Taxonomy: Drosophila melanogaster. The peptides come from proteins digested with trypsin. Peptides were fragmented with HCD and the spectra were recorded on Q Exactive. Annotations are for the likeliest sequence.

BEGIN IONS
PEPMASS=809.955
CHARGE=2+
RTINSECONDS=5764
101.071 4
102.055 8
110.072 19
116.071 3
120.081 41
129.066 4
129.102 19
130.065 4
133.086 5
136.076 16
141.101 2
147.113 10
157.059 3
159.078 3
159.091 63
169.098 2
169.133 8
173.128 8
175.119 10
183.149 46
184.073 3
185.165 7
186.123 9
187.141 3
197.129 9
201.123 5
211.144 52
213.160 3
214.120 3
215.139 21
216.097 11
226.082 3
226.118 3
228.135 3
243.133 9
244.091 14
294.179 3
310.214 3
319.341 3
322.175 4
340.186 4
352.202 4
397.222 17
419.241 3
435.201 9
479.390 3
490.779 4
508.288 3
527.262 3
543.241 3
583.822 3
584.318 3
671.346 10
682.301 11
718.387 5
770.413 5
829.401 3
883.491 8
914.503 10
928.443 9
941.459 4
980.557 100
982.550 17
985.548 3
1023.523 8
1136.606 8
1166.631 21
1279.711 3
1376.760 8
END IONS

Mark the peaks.
m/z 175.119: y1 +R
m/z 508.288: y4 +YGL
m/z 671.346: y5 +Y
m/z 770.413: y6 +V
m/z 883.491: y7 +L
m/z 980.557: y8 +P
m/z 490.779: y8^2
m/z 1166.631: y9 +W
m/z 583.822: y9^2
m/z 1279.711: y10 +L
m/z 1376.760: y11 +P
m/z 243.133: b2 +EI
m/z 340.186: b3 +P
m/z 322.175: b3-H2O
m/z 718.387: b6-H2O
m/z 102.055: a1
m/z 215.139: a2
m/z 183.149: int(IP-CO)
m/z 185.165: int(LV-CO)
m/z 211.144: int(IP)
m/z 213.160: int(LV)
m/z 397.222: int(PLW)
m/z 136.076: imm. Y
m/z 159.091: imm. W
m/z 584.318: y9^2 iso1

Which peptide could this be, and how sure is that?
EIPLWPLVYYGLR
Assignment confidence: 99%